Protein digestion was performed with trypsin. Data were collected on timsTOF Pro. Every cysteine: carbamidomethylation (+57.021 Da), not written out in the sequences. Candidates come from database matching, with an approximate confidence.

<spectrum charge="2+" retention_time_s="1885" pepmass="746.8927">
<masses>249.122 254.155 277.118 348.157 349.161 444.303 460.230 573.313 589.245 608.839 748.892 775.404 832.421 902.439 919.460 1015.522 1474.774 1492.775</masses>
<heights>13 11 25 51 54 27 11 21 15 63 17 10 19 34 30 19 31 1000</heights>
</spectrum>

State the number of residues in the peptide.
Length: 13 residues.

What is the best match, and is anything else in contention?
- FEALLSGSEDLRR [99%]

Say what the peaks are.
444.30 -> y(3); 775.40 -> y(6); 832.42 -> y(7); 919.46 -> y(8); 460.23 -> y(8) 2+; 573.31 -> y(10) 2+; 608.84 -> y(11) 2+; 277.12 -> b(2); 348.16 -> b(3); 902.44 -> y(8)-NH3; 1015.52 -> y(9)-NH3; 249.12 -> a(2); 1492.78 -> parent

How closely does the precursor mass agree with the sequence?
The calculated m/z comes out at 746.8914, for an error of +1.8 ppm.